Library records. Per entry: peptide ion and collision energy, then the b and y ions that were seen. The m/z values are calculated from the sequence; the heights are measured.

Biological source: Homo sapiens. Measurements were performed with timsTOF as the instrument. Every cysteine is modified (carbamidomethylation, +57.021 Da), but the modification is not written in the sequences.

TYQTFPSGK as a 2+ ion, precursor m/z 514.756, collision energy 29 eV
265.118 95 b2
388.219 55 y4
393.177 65 b3
636.335 79 y6
764.394 100 y7
927.457 37 y8

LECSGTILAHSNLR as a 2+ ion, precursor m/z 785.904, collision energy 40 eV
403.165 60 b3
489.278 75 y4
490.197 61 b4
626.337 88 y5
648.266 26 b6
697.374 50 y6
761.350 70 b7
810.458 81 y7
874.434 34 b8
923.542 100 y8
945.471 65 b9
1024.590 57 y9
1081.611 82 y10
1082.530 45 b10
1168.643 100 y11

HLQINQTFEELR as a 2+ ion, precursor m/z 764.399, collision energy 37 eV
251.150 85 b2
288.203 87 y2
379.209 67 b3
417.246 42 y3
492.293 72 b4
606.336 71 b5
693.357 47 y5
734.394 96 b6
794.404 79 y6
835.442 34 b7
922.463 40 y7
982.510 80 b8
1036.506 71 y8
1111.553 37 b9
1149.590 58 y9
1277.648 100 y10
1390.733 57 y11

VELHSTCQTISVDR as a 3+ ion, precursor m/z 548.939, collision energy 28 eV
229.118 26 b2
290.146 9 y2
295.169 19 y5 2+
389.214 24 y3
409.722 20 y7 2+
414.189 12 b7 2+
476.246 100 y4
478.219 17 b8 2+
479.261 8 b4
528.743 6 b9 2+
566.293 8 b5
585.285 14 b10 2+
589.330 88 y5
628.801 19 b11 2+
667.341 10 b6
678.335 22 b12 2+
690.378 27 y6
708.849 13 y12 2+
773.370 9 y13 2+
818.437 19 y7
827.372 18 b7
955.430 40 b8
1056.478 21 b9
1166.547 9 y10

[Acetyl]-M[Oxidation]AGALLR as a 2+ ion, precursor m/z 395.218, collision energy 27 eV
261.090 20 b2
288.203 100 y2
389.149 18 b4
401.287 32 y3
502.233 14 b5
529.346 19 y5
615.317 7 b6

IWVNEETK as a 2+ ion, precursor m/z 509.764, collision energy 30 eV
248.160 8 y2
300.171 14 b2
377.203 20 y3
506.246 7 y4
620.289 14 y5
719.357 100 y6
872.415 10 b7
905.436 41 y7

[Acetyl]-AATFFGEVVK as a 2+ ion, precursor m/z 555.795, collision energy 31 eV
246.181 27 y2
286.140 32 b3
345.250 44 y3
433.208 25 b4
474.292 30 y4
531.314 98 y5
580.277 15 b5
637.298 34 b6
678.382 100 y6
825.451 92 y7
926.498 32 y8
997.535 28 y9

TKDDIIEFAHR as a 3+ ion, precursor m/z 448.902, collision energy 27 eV
230.150 6 b2
265.645 13 y4 2+
312.178 8 y2
345.177 10 b3
383.215 7 y3
386.709 7 y6 2+
408.211 5 b7 2+
460.204 25 b4
500.764 9 y8 2+
530.283 100 y4
558.278 6 y9 2+
573.288 44 b5
622.325 22 y10 2+
659.326 57 y5
686.372 5 b6
772.410 27 y6
815.415 13 b7
885.494 3 y7
1000.521 4 y8
1115.548 5 y9

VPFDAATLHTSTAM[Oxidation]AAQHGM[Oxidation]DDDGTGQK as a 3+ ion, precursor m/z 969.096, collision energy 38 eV
344.197 62 b3
490.262 56 y5
530.261 49 b5
605.289 84 y6
702.346 33 b7
865.414 100 b17 2+
1045.929 57 y20 2+
1102.471 36 y21 2+
1152.995 71 y22 2+
1281.545 24 y25 2+
1287.547 81 b25 2+

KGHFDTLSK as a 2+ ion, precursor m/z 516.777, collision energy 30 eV
234.145 32 y2
323.183 49 b3
448.277 30 y4
470.251 34 b4
563.304 51 y5
585.278 59 b5
686.326 15 b6
710.372 100 y6
799.410 26 b7
847.431 40 y7
886.442 98 b8
904.452 75 y8

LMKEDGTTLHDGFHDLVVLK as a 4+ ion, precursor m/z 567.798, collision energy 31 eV
245.132 42 b2
260.197 50 y2
359.265 48 y3
373.227 46 b3
388.186 54 b7 2+
412.255 90 y7 2+
438.710 46 b8 2+
458.334 53 y4
495.252 100 b9 2+
502.269 38 b4
514.300 50 y9 2+
571.418 26 y5
571.814 28 y10 2+
617.296 77 b5
640.343 53 y11 2+
674.318 21 b6
686.445 16 y6
747.409 15 y13 2+
775.365 56 b7
791.870 36 b14 2+
797.933 41 y14 2+
823.504 46 y7
826.444 53 y15 2+
849.383 43 b15 2+
876.413 41 b8
883.957 54 y16 2+
905.925 57 b16 2+
948.479 58 y17 2+
955.459 39 b17 2+
989.497 25 b9
1027.594 52 y9
1142.620 38 y10
1279.679 26 y11
1298.604 18 b12
1392.763 55 y12

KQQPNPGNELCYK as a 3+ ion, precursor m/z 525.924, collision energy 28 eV
385.219 86 b3
470.207 30 y3
490.729 51 y8 2+
583.291 33 y4
596.277 100 y10 2+
596.315 45 b5
712.333 63 y5
826.376 44 y6
883.398 41 y7
980.451 42 y8
1106.559 71 b10

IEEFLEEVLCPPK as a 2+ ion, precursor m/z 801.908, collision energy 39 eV
243.134 57 b2
341.218 100 y3
372.177 57 b3
501.249 69 y4
519.245 54 b4
614.333 62 y5
632.329 64 b5
713.401 82 y6
761.372 53 b6
842.444 47 y7
890.414 31 b7
971.487 83 y8
989.483 14 b8
1084.571 37 y9
1102.567 30 b9
1231.639 22 y10
1262.597 32 b10
1360.682 37 y11
1489.724 23 y12